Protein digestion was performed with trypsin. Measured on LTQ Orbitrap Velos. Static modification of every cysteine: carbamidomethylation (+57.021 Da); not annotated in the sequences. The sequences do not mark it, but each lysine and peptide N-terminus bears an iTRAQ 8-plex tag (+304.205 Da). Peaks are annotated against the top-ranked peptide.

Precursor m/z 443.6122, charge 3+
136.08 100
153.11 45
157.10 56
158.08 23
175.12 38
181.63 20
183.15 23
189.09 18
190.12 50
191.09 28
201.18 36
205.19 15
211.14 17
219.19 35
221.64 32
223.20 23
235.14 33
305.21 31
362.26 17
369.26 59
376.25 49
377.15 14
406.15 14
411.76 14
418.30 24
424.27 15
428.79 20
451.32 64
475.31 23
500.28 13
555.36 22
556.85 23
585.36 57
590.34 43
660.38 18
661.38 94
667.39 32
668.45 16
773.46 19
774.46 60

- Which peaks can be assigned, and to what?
  y1 = 175.12, y4(2+) = 221.64, tag ion = 305.21, b1 = 376.25, y4-18 = 424.27, b2 = 475.31, y5 = 555.36, b3 = 590.34, b4 = 661.38, y6 = 668.45, b5 = 774.46

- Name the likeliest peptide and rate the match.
  AVDALIPIGR
Estimated confidence: confident

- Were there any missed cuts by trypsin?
  No site was missed.

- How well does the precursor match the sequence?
  Using the theoretical m/z of 443.6116, one obtains an error of +1.3 ppm.

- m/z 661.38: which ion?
  m/z 661.38 is b4: the first 4 residues (AVDA), charge 1+.